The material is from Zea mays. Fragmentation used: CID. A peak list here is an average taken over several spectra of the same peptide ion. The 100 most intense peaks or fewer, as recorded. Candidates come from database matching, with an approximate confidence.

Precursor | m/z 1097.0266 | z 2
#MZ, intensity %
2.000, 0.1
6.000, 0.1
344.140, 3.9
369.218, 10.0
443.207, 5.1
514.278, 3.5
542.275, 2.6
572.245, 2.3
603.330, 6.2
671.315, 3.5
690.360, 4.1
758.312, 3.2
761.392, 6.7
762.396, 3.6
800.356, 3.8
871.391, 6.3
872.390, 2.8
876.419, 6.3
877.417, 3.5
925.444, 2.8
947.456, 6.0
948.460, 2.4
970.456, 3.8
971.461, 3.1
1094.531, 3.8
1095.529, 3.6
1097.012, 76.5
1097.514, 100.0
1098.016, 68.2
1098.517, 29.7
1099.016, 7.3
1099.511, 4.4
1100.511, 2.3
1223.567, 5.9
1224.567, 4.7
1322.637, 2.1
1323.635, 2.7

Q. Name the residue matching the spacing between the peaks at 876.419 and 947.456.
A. The spacing comes out at 71.037. That corresponds to alanine (A), residue mass 71.037.

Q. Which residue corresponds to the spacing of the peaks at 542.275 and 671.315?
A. A residue mass of 129.043, that of glutamate (E), matches the observed gap of 129.040.

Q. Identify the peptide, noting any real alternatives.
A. IDDVVEEAVEFADASPHPPR, 99%

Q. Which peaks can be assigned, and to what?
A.
y3: 369.218
y5: 603.330
y6: 690.360
y7: 761.392
y8: 876.419
y9: 947.456
y10: 1094.531
y11: 1223.567
y12: 1322.637
y17 2+: 925.444
b3: 344.140
b4: 443.207
b5: 542.275
b6: 671.315
b7: 800.356
b8: 871.391
b9: 970.456
a5: 514.278
precursor 2+: 1097.012
y7 isotope: 762.396
b8 isotope: 872.390
y8 isotope: 877.417
y9 isotope: 948.460
b9 isotope: 971.461
y10 isotope: 1095.529
precursor 2+ isotope: 1097.514
precursor 2+ 2nd isotope: 1098.016
precursor 2+ 3rd isotope: 1098.517
y11 isotope: 1224.567
y12 isotope: 1323.635

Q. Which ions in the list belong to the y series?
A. y3, y5, y6, y7, y8, y9, y10, y11, y12 and y17.

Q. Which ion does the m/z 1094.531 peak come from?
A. m/z: 1094.531 | Ion: y10 | Description: the last 10 residues (FADASPHPPR), charge 1+

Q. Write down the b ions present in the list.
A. b3, b4, b5, b6, b7, b8 and b9.